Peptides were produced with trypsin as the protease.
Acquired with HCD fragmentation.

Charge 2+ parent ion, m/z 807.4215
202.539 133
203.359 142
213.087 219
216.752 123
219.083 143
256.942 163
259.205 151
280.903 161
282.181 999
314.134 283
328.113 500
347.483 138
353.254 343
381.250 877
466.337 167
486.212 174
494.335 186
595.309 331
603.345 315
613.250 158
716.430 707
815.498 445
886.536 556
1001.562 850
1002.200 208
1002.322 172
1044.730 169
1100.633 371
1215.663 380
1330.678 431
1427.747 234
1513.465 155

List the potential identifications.
VSPDDVDAVLSVIER
ID confidence: 99%

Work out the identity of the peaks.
{"213.09": "PD internal", "328.11": "PDD internal", "603.35": "y(5)", "613.25": "PDDVDA internal", "716.43": "y(6)", "815.50": "y(7)", "886.54": "y(8)", "1001.56": "y(9)", "1100.63": "y(10)", "1215.66": "y(11)", "1330.68": "y(12)", "1427.75": "y(13)"}

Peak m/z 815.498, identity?
The ion y(7) gives the peak at m/z 815.498; it corresponds to the last 7 residues (VLSVIER), charge 1+.

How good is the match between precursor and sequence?
Against the calculated m/z of 807.4227, the error is -1.5 ppm.